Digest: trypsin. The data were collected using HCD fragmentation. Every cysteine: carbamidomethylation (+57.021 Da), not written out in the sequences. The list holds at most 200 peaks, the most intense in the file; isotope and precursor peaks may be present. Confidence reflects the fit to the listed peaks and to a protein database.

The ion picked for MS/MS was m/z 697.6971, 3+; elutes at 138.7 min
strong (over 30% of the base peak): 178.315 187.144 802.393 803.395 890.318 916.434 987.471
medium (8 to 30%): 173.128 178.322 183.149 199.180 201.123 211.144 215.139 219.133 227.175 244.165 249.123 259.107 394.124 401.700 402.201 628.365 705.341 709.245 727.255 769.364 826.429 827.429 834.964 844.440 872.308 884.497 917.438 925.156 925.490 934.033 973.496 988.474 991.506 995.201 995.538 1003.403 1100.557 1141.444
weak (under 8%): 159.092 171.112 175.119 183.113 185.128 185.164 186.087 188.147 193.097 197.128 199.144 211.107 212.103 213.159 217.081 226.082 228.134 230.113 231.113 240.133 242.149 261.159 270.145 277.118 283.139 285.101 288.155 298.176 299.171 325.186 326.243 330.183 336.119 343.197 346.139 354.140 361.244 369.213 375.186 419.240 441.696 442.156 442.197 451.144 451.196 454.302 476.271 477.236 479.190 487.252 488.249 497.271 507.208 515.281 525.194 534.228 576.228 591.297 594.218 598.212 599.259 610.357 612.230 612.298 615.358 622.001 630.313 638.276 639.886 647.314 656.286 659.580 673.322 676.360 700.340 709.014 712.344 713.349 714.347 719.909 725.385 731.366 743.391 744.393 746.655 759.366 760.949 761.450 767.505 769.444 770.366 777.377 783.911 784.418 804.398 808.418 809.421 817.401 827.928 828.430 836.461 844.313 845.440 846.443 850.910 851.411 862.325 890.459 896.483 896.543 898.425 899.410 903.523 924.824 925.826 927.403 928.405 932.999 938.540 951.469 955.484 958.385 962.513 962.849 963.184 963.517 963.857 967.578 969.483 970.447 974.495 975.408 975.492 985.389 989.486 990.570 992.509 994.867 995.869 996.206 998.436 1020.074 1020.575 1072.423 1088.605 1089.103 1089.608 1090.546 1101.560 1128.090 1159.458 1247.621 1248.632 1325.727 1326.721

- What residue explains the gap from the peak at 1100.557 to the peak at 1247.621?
  That is a gap of 147.064, so it matches phenylalanine (F) (residue mass 147.068).

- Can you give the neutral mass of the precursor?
  2090.069 Da, from (m/z − 1.00728) × 3.

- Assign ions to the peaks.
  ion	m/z
y3 +TLK	361.244
y4 +D	476.271
y5 +D	591.297
y6 +N	705.341
y7 +P	802.393
y7++	401.700
y8 +N	916.434
y9 +A	987.471
y10 +L	1100.557
y11 +F	1247.621
b2 +TL	215.139
b3 +Q	343.197
b5 +TA	515.281
b6 +I	628.365
b7 +D	743.391
b8 +T	844.440
b9 +F	991.506
y8-H2O	898.425
y8-NH3	899.410
y9-NH3	970.447
b2-H2O	197.128
b3-H2O	325.186
b5-H2O	497.271
b6-H2O	610.357
b7-H2O	725.385
b8-H2O	826.429
b9-H2O	973.496
a2	187.144
a9	963.517
int ANP	283.139
int LAN	299.171
int PNDD	442.156
int IDTF	477.236
int PNDDTL	656.286
a2 13C	188.147
y7++ 13C	402.201
y7 13C	803.395
y7 13C2	804.398
b8-H2O 13C	827.429
b8-H2O 13C2	828.430
b8 13C	845.440
b8 13C2	846.443
y8 13C	917.438
b9-H2O 13C	974.495
b9-H2O 13C2	975.492
y9 13C	988.474
y9 13C2	989.486
b9 13C	992.509
y10 13C	1101.560
y11 13C	1248.632

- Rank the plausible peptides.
  TLQTAIDTFLANPNDDTLK
How sure: very likely, 90%

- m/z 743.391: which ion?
  m/z 743.391 = b7; the first 7 residues (TLQTAID), charge 1+.

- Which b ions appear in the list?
  b2, b3, b5, b6, b7, b8 and b9.

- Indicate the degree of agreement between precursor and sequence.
  m/z calculated: 697.6917. Resulting error: +7.8 ppm.

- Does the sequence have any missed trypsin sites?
  No missed sites.